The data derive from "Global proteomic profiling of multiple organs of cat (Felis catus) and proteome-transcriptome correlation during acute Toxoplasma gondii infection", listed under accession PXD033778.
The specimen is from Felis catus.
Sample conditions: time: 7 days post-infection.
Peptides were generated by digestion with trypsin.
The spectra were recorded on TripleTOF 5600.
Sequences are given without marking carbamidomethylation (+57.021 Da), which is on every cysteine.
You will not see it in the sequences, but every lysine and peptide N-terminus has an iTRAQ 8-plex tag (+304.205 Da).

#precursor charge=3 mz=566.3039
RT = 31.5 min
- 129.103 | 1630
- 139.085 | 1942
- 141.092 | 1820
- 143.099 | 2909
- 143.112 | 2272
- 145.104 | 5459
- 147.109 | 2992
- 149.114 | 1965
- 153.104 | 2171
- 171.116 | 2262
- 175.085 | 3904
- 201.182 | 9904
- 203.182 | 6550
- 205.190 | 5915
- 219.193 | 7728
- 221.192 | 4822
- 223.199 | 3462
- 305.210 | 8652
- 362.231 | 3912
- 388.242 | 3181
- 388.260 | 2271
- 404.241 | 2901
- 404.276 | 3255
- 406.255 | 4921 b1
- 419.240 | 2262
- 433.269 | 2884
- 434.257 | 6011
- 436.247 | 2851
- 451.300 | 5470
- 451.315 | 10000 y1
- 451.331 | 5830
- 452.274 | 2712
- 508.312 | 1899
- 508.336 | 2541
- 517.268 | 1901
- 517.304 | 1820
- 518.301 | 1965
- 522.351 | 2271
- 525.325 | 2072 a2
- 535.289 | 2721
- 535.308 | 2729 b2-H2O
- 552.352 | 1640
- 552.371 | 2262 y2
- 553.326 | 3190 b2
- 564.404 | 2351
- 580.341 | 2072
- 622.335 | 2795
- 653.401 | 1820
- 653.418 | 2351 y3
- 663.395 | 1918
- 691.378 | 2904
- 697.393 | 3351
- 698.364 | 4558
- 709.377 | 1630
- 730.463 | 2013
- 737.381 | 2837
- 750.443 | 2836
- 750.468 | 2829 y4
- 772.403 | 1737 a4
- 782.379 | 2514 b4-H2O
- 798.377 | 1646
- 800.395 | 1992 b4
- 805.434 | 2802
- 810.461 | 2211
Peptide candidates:
#1 TFCSFPTTK (0.99)
Modified residues: only the fixed ones
Calculated mass: 1695.9116 Da
Precursor mass error: -12.8 ppm
Intensity explained: 17%
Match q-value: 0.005
Neutral mass: 1695.890 Da
Order not shown by the fragments: C3-S4